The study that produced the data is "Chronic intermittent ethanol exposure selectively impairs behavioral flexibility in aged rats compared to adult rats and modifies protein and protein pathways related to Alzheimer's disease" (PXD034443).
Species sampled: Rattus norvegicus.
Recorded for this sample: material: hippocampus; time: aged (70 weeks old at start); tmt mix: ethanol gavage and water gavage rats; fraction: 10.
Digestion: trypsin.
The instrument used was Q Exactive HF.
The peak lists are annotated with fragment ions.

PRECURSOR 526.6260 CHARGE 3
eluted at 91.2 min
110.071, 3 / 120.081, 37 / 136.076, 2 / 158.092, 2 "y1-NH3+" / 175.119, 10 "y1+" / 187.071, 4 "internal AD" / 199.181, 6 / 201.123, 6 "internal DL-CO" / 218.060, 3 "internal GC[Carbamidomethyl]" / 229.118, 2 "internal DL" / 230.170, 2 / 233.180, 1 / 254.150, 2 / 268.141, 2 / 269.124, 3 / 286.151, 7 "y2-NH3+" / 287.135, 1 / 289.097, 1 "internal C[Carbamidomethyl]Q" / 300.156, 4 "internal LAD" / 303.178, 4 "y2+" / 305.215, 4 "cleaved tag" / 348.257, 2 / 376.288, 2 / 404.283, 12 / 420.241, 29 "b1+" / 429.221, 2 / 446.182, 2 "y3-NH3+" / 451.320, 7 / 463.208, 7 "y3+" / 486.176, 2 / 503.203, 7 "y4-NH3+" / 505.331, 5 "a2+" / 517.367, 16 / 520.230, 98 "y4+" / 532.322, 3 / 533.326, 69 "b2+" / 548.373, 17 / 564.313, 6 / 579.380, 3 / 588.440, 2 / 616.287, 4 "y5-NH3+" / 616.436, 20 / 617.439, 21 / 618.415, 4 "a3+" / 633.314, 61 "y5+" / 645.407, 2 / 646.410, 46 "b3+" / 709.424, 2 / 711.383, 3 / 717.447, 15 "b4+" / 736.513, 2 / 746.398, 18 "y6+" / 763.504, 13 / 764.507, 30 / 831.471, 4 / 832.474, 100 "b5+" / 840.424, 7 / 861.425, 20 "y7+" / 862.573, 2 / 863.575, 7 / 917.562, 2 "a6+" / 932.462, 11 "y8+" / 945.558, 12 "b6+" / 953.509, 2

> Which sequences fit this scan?
1) [TMTpro]-DLLADLIGC[Carbamidomethyl]QR, probability 99%

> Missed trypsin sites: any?
No missed cleavages.

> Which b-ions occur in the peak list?
b1, b2, b3, b4, b5 and b6.